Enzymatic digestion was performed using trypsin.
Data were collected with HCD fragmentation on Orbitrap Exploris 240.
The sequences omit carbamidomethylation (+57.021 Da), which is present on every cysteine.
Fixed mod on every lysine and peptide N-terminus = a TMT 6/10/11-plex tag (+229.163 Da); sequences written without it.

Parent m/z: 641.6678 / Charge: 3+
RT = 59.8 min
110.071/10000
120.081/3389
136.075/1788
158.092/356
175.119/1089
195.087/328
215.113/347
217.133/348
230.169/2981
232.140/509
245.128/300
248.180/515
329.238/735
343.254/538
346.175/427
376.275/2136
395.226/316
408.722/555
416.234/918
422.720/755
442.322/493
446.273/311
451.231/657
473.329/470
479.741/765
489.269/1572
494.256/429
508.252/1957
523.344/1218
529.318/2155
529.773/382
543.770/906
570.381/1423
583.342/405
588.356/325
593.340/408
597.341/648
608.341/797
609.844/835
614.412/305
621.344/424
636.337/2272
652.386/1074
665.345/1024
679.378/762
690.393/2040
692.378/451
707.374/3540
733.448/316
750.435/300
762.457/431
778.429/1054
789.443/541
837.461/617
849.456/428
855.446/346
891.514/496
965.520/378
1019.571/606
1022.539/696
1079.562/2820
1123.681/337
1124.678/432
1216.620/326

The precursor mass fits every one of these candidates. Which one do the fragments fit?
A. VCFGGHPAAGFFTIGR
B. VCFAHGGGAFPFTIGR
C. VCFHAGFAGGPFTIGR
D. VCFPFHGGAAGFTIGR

B, peptide VCFAHGGGAFPFTIGR. Matched b and y ions: 7 for A, 19 for B, 12 for C and 8 for D.

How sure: 99%
What each peak is:
| m/z | ion |
|---|---|
| 110.071 | imm H |
| 120.081 | imm F |
| 158.092 | y1-NH3 |
| 175.119 | y1 |
| 195.087 | int HG |
| 215.113 | y2-NH3 |
| 217.133 | int FP-CO |
| 230.169 | tag ion |
| 232.140 | y2 |
| 245.128 | int FP |
| 329.238 | b1 |
| 346.175 | int PFT |
| 422.720 | b5^2+ |
| 446.273 | y4 |
| 451.231 | b6^2+ |
| 479.741 | b7^2+ |
| 489.269 | b2 |
| 508.252 | b8^2+ |
| 543.770 | b9^2+ |
| 593.340 | y5 |
| 608.341 | a3 |
| 636.337 | b3 |
| 679.378 | a4 |
| 690.393 | y6 |
| 707.374 | b4 |
| 837.461 | y7 |
| 965.520 | y9 |
| 1022.539 | y10 |
| 1079.562 | y11 |
| 1216.620 | y12 |